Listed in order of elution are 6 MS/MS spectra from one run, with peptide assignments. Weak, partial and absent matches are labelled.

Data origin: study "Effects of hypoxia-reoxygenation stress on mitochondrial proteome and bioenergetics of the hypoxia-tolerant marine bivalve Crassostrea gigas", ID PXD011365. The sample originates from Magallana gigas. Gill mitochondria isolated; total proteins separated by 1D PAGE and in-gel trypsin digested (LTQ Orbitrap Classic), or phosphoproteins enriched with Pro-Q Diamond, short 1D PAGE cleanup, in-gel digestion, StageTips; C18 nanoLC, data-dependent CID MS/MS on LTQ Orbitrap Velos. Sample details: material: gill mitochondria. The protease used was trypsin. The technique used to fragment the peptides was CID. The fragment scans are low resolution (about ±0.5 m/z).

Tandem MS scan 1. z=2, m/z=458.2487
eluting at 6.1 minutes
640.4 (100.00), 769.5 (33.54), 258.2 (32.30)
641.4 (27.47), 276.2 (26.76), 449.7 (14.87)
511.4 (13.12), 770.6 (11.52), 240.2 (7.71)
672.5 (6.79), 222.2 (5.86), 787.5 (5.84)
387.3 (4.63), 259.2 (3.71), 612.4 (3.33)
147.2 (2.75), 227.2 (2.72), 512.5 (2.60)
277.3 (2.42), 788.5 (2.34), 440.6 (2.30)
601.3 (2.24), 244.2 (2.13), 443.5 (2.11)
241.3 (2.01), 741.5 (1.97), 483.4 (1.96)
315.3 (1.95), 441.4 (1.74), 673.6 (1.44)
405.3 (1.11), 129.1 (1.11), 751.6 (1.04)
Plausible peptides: {"SRAPVEEK": 0.99}
Bonds covered: 5 of 7 | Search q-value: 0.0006 | Protein: glutamate dehydrogenase [NAD(P)(+)] (CGI_10017227, K1QRQ2) | Position in protein: 74-81 | Organism: Magallana gigas | Order not shown by the fragments: S1-R2, P4-V5
Fragment annotation: y_1 at 147.2, y_2 at 276.2, y_3 at 405.3, y_5 at 601.3, y_6 at 672.5, b_2 at 244.2, b_5 at 511.4, b_6 at 640.4, b_7 at 769.5, y_1-H2O at 129.1, y_2-H2O at 258.2, y_3-H2O at 387.3, b_2-NH3 at 227.2, a_6 at 612.4, b_5 iso1 at 512.5, b_6 iso1 at 641.4, y_6 iso1 at 673.6, b_7 iso1 at 770.6

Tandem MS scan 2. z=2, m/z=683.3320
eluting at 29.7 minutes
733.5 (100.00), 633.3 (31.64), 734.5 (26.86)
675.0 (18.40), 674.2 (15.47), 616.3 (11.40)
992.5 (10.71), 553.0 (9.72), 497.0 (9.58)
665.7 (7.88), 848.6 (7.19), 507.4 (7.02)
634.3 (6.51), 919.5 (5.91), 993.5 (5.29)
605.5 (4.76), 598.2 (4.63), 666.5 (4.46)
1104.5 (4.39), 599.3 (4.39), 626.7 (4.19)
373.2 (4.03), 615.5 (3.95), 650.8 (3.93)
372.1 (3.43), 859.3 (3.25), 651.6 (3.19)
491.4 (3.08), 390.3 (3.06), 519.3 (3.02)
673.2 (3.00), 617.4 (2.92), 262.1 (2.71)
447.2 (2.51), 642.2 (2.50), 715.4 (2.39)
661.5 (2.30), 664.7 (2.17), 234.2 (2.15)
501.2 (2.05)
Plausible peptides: {"NFGQADPEFGRK": 0.99}
Bonds covered: 5 of 11 | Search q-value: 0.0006 | Order not shown by the fragments: N1-F2, G3-Q4, P7-E8, F9-K12
Fragment annotation: y_4 at 507.4, y_6 at 733.5, y_7 at 848.6, y_8 at 919.5, y_10 at 1104.5, y_10 2+ at 553.0, b_2 at 262.1, b_4 at 447.2, b_6 at 633.3, b_8 at 859.3, y_6-H2O at 715.4, b_5-NH3 at 501.2, b_6-NH3 at 616.3, a_2 at 234.2, prec-H2O 2+ at 674.2, b_6-NH3 iso1 at 617.4, b_6 iso1 at 634.3, y_6 iso1 at 734.5

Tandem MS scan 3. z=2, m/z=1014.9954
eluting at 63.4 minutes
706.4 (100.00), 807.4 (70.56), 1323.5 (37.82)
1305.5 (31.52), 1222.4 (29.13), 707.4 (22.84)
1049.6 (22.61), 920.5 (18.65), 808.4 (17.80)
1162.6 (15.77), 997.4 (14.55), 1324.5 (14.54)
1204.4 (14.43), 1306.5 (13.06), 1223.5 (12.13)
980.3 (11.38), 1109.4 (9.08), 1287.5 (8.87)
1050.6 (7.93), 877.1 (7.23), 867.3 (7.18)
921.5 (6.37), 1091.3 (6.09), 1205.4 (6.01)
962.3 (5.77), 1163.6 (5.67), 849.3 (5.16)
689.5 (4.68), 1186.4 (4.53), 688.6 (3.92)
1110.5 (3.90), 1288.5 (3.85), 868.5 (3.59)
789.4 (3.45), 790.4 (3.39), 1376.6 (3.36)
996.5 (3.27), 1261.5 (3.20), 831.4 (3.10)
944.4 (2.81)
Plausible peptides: {"IFM(ox)VNFYTKYPSLDM(ox)K": 0.90}
Bonds covered: 3 of 15 | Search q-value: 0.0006 | Protein: TIR domain-containing protein (A0A8W8MWY4) | Position in protein: 141-156 | Organism: Magallana gigas | Order not shown by the fragments: I1-F6, Y7-T8, K9-Y10, P11-K16
Fragment annotation: y_6 at 706.4, y_8 at 997.4, y_10 at 1261.5, b_10 at 1323.5, y_8-NH3 at 980.3, b_10-H2O at 1305.5, y_6 iso1 at 707.4, b_10-H2O iso1 at 1306.5, b_10 iso1 at 1324.5

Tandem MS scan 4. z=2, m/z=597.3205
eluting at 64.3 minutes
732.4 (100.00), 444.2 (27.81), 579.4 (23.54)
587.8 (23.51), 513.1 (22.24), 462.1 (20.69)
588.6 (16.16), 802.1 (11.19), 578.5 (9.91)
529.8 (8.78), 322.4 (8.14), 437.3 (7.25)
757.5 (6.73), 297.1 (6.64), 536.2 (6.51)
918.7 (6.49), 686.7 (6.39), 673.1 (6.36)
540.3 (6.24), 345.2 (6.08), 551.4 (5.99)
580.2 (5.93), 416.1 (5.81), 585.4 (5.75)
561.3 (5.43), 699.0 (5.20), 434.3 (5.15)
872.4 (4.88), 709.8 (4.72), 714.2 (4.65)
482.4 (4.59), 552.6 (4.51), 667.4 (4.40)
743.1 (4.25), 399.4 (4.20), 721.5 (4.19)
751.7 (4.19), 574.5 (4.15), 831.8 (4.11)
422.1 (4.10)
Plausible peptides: {"AGFSVPVVDFR": 0.99}
Bonds covered: 5 of 10 | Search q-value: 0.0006 | Order not shown by the fragments: A1-F3, S4-V5, P6-V7, F10-R11
Fragment annotation: y_2 at 322.4, y_3 at 437.3, y_4 at 536.2, y_6 at 732.4, y_8 at 918.7, b_5 at 462.1, b_8 at 757.5, b_9 at 872.4, b_4-H2O at 345.2, b_5-H2O at 444.2, a_5 at 434.3

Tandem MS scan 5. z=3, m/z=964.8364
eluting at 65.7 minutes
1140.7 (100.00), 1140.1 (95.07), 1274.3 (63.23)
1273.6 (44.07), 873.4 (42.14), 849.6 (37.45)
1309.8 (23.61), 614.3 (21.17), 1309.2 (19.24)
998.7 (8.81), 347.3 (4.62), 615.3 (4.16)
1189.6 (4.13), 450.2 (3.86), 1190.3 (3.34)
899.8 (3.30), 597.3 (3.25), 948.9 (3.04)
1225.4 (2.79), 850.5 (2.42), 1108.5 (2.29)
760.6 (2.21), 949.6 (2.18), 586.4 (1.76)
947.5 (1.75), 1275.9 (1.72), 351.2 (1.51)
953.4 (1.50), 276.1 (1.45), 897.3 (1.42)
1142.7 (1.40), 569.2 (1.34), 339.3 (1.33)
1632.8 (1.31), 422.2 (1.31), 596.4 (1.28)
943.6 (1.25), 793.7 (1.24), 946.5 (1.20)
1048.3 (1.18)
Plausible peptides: {"FQAPAVPSVVVTPGAEYTDIELTGM(ox)RK": 0.90}
Bonds covered: 9 of 26 | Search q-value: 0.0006 | Order not shown by the fragments: F1-Q2, P7-V9, T12-G24, M25-K27
Fragment annotation: y_3 at 450.2, y_16 2+ at 899.8, y_17 2+ at 948.9, y_18 2+ at 998.7, y_21 2+ at 1140.1, y_21 3+ at 760.6, y_22 2+ at 1189.6, y_23 2+ at 1225.4, y_24 2+ at 1273.6, y_25 2+ at 1309.2, y_25 3+ at 873.4, b_3 at 347.3, b_6 at 614.3, b_6-NH3 at 597.3, b_6 iso1 at 615.3

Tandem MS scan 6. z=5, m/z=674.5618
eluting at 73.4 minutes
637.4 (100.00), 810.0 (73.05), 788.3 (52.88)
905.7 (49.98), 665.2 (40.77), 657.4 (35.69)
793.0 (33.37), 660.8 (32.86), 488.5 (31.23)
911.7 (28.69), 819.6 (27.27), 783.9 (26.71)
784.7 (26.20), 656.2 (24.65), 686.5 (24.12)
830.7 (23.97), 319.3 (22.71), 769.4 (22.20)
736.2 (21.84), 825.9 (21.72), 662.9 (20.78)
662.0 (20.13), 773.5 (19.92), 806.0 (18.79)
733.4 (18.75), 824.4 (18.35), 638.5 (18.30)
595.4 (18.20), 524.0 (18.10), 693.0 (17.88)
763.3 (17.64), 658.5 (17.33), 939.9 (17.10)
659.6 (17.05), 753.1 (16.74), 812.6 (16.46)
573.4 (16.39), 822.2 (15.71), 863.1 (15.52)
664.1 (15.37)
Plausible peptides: {"GGRPGLVPQIAVLITDGSATDPYTAESEANKLK": 0.45, "GGRPGLVPQIAVLLTDGSATDPYTAESEANKLK": 0.45}
The sequence fits with Ile and with Leu.
Fragment annotation (top candidate): y_5 at 573.4, y_13 2+ at 733.4, y_14 2+ at 783.9, y_15 2+ at 819.6, y_16 2+ at 863.1, y_26 3+ at 911.7, b_7 at 637.4, b_7 2+ at 319.3, b_10 2+ at 488.5, b_11 2+ at 524.0, b_14 2+ at 686.5, b_7 iso1 at 638.5